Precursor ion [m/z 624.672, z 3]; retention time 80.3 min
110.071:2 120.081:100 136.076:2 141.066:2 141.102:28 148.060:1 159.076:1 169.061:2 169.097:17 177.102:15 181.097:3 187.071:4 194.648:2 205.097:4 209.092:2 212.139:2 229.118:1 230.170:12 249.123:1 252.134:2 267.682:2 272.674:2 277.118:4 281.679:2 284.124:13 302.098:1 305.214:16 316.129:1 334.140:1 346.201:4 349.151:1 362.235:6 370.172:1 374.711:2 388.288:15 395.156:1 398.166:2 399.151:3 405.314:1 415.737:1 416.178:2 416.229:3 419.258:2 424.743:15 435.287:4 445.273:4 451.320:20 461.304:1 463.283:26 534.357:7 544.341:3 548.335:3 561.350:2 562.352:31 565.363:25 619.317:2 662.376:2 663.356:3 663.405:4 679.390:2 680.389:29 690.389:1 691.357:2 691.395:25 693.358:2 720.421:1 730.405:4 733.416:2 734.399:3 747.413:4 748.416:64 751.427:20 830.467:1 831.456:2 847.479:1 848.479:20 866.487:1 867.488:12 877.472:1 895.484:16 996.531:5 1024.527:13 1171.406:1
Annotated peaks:
immonium F 120.081
b_5 748.416
b_3 562.352
y_3 680.389
PA-28 internal 141.102
b_2 463.283
y_2 565.363
b_4 691.395
y_1 451.320
y_4 751.427
y_5 848.479
PA internal 169.097
b_6 895.484
intact tag 305.214
y_5^2 424.743
GF-28 internal 177.102
b_7 1024.527
PAD internal 284.124
a_6 867.488
a_3 534.357
b_1 362.235
a_7 996.531
b_2-18 445.273
EG internal 187.071
GF internal 205.097
FE internal 277.118
a_2 435.287
b_5-18 730.405
b_3-18 544.341
y_2-17 548.335
y_5-17^2 416.229
y_4-17 734.399
PADN internal 398.166
y_3-18 662.376
y_5-17 831.456
y_4-18 733.416
EG-18 internal 169.061
a_5 720.421
b_6-18 877.472
EGF-18 internal 316.129
VE internal 229.118
EG-28 internal 159.076
EGF internal 334.140
y_5-18 830.467
y_5-18^2 415.737
FE-28 internal 249.123
Proposed peptide: [TMTpro]-GTVEGFEPADNK[TMTpro]
How sure: 99%
Formula: C70[13C]14H132N16[15N]4O27; Monoisotopic mass: 1870.9922 Da; Explained intensity: 86%; Protein's organism: Homo sapiens; Neutral mass: 1870.994 Da; Residues whose order the peaks leave open: none

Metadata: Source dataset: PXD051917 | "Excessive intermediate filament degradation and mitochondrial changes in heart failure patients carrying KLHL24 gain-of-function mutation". Organism: Homo sapiens. Digestion of the proteins employed trypsin. Mass spectrometer Orbitrap Exploris 480, fragmentation HCD.